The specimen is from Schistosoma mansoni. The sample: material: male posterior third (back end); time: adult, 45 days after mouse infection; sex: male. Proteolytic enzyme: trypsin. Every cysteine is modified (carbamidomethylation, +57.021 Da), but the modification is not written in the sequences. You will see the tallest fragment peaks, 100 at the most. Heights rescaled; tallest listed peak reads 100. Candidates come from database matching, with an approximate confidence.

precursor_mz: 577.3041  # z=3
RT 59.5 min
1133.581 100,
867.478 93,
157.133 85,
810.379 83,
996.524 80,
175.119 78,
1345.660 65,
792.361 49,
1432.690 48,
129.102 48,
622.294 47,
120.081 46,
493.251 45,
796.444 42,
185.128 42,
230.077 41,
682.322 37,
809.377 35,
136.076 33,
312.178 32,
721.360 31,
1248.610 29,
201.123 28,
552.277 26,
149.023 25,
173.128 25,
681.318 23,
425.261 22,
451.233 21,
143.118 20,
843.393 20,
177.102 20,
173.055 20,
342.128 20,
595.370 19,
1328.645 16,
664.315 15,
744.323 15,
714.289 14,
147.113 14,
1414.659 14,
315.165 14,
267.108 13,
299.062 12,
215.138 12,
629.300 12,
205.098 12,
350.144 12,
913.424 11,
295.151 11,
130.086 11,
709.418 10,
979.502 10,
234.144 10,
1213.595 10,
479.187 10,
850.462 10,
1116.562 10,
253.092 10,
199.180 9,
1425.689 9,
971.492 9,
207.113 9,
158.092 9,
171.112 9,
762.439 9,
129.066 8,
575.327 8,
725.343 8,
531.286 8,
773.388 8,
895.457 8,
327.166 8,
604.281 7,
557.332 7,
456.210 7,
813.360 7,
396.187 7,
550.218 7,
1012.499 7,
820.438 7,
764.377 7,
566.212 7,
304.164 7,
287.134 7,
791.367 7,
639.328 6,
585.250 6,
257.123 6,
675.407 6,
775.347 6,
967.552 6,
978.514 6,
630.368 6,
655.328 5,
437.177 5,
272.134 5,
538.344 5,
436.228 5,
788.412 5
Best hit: ALLSPDHEASNGLIHR
Estimated confidence: very high, 99%
Runners-up: none close
Theoretical neutral mass: 1728.8907 Da | Precursor error: -0.2 ppm | Protein: Transforming growth factor-beta-induced protein ig-h3 (A0A3Q0KT37) | Location: 195-210
What each peak is:
y(1) +R 175.12
y(2) +H 312.18
y(3) +I 425.26
y(4) +L 538.34
y(5) +G 595.37
y(6) +N 709.42
y(7) +S 796.44
y(8) +A 867.48
y(9) +E 996.52
y(10) +H 1133.58
y(11) +D 1248.61
y(12) +P 1345.66
y(13) +S 1432.69
y(14)^2 +L 773.39
b(2) +AL 185.13
y(1)-17 158.09
y(2)-17 295.15
y(8)-17 850.46
y(9)-18 978.51
y(9)-17 979.50
y(10)-17 1116.56
y(12)-17 1328.65
a(2) 157.13
GL-28 internal 143.12
GL internal 171.11
LS-28 internal 173.13
LS internal 201.12
DH internal 253.09
HE internal 267.11
PDH internal 350.14
SPDH internal 437.18
PDHE internal 479.19